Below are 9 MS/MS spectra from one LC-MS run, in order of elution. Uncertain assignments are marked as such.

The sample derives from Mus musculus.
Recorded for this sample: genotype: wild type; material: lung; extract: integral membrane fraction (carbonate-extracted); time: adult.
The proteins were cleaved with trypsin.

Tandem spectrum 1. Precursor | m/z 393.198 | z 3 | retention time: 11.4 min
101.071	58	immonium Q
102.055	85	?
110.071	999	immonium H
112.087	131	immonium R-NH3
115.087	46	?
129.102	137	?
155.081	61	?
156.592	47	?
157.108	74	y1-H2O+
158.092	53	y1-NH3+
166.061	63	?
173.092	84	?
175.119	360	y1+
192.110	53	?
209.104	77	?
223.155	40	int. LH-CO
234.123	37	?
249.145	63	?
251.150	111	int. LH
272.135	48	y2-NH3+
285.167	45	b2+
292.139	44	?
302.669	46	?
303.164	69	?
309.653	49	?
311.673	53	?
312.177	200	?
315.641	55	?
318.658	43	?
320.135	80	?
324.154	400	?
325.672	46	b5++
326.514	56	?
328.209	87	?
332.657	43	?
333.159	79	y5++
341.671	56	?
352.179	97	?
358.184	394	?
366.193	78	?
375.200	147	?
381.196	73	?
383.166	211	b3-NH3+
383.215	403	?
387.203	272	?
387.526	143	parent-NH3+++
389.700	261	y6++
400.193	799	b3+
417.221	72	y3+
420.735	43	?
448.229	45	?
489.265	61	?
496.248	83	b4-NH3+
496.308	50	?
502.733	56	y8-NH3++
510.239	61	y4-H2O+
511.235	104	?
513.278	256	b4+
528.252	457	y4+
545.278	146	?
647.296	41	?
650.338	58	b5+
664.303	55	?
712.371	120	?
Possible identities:
- RQDLHQ[Ammonia-loss]QNR - possible
- RQDLHQQN[Ammonia-loss]R - unlikely
- RQDLHQQ[Ammonia-loss]NR - unlikely
The fragments leave the site open.

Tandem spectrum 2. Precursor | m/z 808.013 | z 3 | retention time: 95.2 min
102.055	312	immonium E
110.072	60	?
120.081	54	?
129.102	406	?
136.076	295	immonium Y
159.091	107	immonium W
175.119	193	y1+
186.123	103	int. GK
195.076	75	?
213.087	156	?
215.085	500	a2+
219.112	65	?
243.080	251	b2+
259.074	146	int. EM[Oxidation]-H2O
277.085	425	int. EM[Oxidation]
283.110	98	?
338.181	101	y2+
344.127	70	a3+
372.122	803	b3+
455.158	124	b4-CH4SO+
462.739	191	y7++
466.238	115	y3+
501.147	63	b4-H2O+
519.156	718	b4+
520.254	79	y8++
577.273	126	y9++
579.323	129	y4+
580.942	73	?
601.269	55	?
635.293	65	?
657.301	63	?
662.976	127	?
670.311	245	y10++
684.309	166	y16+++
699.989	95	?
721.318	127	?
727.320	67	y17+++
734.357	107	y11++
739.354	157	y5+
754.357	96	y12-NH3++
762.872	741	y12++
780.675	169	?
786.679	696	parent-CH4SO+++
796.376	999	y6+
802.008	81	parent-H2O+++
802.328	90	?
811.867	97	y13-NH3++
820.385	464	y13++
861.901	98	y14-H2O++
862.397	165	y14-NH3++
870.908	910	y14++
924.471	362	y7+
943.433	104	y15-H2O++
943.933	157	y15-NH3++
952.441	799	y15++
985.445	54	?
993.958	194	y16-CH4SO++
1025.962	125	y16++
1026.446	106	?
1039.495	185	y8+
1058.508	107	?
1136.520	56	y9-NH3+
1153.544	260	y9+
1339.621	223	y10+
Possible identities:
- C[Pyro-carbamidomethyl]VEM[Oxidation]YTDGKWNDKGC[Carbamidomethyl]LQYR - likely

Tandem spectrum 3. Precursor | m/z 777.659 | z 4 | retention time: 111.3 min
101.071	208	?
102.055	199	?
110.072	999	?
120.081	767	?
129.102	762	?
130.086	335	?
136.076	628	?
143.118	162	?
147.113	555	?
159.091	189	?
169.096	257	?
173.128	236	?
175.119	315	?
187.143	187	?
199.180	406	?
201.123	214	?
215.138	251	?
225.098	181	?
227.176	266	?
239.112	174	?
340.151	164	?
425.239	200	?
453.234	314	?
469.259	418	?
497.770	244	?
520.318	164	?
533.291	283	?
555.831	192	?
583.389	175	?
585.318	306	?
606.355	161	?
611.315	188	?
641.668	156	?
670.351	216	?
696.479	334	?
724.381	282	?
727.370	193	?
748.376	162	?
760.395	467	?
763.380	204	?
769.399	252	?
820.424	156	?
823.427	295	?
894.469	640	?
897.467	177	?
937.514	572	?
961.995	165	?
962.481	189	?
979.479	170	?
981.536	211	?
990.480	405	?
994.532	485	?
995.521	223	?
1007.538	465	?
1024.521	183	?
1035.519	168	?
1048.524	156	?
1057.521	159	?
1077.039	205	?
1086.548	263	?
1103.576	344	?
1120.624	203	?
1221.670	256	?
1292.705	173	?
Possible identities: unidentified

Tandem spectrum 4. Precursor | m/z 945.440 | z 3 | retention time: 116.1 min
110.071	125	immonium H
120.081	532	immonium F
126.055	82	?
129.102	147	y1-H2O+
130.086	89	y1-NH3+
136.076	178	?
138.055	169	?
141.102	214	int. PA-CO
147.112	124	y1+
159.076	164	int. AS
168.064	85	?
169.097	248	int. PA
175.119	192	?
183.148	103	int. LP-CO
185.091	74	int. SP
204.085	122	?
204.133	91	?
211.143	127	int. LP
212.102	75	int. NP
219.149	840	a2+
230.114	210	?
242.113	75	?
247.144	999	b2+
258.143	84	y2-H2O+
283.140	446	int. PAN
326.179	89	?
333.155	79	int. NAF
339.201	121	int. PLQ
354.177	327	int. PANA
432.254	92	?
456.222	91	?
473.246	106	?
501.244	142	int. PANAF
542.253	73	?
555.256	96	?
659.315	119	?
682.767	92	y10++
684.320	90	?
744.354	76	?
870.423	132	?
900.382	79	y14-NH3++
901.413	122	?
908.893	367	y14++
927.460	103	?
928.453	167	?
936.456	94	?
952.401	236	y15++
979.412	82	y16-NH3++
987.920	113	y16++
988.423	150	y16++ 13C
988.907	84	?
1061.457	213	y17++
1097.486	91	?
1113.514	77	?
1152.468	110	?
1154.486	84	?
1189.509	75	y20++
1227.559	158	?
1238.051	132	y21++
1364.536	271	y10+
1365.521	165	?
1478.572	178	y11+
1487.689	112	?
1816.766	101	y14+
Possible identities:
- FVLPANAFASPLQNPDNH[Carbamidomethyl]C[Carbamidomethyl]FC[Carbamidomethyl]TEK - unlikely

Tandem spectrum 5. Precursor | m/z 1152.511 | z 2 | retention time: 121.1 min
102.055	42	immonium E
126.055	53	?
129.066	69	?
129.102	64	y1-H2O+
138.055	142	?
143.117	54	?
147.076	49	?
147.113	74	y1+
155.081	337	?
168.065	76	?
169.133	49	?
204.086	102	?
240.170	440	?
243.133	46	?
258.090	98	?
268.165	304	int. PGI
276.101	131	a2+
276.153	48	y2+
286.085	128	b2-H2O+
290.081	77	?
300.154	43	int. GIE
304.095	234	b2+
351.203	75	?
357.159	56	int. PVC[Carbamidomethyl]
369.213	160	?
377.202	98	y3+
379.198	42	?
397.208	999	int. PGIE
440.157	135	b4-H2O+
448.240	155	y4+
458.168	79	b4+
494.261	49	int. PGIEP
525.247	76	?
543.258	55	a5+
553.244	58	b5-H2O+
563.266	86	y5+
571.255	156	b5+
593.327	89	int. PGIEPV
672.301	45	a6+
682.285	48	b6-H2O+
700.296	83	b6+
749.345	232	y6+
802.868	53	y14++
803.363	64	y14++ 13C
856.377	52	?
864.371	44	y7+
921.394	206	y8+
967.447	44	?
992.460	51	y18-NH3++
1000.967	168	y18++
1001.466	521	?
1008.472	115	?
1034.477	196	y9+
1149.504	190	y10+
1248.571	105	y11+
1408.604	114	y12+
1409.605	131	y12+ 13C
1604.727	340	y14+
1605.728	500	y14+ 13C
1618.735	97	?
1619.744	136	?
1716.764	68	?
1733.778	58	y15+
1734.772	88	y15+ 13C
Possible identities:
- E[Methyl]C[Carbamidomethyl]PGIEPVC[Carbamidomethyl]VDLGDWDATEK - probable
Mods: methylation on E1, carbamidomethylation on C2 and carbamidomethylation on C9
Cleavages seen: 16 of 19
From protein: Carbonyl reductase [NADPH] 2 (Cbr2, P08074)
Organism: Mus musculus
Order taken from the database: E1-C2, P3-G4, P7-V8

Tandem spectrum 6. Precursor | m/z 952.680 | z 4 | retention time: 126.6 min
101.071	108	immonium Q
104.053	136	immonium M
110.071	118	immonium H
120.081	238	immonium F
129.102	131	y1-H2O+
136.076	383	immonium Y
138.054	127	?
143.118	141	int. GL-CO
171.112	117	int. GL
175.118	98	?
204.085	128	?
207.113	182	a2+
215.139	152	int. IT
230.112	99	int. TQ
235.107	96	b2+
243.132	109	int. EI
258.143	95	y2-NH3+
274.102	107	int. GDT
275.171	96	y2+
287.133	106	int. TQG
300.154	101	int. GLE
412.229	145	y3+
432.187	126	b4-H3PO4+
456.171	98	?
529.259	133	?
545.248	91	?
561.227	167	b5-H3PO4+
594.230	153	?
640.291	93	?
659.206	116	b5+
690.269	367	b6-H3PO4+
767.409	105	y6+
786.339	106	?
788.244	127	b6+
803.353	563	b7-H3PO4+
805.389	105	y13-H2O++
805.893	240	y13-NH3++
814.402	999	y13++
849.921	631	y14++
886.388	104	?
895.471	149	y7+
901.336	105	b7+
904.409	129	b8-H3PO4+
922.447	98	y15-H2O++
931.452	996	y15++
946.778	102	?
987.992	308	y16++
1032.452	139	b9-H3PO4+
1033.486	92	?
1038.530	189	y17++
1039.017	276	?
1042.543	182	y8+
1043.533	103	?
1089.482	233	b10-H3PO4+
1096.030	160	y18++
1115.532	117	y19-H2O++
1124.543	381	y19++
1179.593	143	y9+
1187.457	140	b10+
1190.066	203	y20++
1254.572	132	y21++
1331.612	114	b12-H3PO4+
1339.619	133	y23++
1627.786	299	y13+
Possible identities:
- AYS[Phospho]QEEITQGLEMGDTLYAPYSTHFQLQNHQK - confident
Mods: phosphorylation on S3
Cleavages seen: 21 of 31
From protein: Retinoic acid-induced protein 3 (Gprc5a, Q8BHL4)
Organism: Mus musculus
Order taken from the database: A1-Y2, S3-E5, T8-Q9, P20-T23, L27-N29, Q31-K32

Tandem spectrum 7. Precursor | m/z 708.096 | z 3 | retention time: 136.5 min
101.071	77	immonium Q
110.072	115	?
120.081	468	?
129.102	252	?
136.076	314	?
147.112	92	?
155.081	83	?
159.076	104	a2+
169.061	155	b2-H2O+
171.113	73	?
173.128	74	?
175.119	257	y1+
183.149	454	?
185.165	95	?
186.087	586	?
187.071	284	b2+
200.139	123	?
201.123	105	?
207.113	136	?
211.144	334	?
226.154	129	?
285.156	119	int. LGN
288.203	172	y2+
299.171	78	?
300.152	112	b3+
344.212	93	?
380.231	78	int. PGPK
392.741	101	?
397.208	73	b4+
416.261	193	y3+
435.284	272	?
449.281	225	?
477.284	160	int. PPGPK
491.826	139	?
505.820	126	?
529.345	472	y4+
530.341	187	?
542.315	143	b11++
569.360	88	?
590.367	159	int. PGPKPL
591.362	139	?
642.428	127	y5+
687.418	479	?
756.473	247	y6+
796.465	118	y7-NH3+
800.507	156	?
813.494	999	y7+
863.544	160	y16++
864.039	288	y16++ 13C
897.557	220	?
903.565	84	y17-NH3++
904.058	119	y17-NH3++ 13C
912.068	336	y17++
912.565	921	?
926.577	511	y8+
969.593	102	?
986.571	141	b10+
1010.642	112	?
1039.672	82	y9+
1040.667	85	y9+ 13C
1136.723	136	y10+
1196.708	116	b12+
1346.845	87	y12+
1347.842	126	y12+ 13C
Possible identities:
- GQ[Deamidated]LPPGPKPLPILGNLLQLR - possible

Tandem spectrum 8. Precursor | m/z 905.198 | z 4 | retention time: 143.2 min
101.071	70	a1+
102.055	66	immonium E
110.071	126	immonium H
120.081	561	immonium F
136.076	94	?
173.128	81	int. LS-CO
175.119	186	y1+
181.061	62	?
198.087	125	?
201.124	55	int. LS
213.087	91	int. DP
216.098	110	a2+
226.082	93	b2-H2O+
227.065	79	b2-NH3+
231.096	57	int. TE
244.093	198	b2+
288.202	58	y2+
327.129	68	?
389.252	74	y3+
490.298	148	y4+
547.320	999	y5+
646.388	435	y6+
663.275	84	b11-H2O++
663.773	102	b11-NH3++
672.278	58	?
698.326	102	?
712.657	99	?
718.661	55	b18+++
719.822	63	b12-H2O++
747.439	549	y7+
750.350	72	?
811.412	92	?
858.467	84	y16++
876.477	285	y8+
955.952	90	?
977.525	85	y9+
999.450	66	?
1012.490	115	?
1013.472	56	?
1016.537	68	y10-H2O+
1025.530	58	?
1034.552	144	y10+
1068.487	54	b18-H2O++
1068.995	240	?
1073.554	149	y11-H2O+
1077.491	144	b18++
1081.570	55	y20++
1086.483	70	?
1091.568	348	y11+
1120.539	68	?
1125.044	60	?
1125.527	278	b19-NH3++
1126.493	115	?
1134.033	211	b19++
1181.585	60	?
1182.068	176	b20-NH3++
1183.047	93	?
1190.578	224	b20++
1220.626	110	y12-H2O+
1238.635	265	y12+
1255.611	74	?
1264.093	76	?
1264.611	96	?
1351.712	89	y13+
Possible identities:
- QDPLSH[Carbamidomethyl]FNMDTLLMTTHNLLFGGTETVGTTLR - possible
- QDPLSHFNMD[Carbamidomethyl]TLLMTTHNLLFGGTETVGTTLR - unlikely
- QDPLSHFNMDTLLMTTH[Carbamidomethyl]NLLFGGTETVGTTLR - unlikely
The fragments leave the site open.

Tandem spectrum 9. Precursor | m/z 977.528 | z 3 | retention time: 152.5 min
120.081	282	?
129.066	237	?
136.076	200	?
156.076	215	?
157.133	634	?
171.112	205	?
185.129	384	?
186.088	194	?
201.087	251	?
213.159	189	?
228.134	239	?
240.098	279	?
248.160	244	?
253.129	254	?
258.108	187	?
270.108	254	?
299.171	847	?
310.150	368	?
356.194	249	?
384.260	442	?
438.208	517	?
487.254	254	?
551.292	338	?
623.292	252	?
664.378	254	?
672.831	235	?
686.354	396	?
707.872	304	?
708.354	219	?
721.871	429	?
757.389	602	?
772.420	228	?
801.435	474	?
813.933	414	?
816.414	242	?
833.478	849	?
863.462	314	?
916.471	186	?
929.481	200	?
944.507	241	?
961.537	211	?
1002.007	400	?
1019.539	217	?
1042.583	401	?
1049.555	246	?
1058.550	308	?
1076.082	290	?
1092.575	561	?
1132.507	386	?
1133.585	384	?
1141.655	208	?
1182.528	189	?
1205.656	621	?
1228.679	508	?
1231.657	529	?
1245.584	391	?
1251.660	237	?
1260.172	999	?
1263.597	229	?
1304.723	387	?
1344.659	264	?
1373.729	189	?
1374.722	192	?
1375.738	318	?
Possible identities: unidentified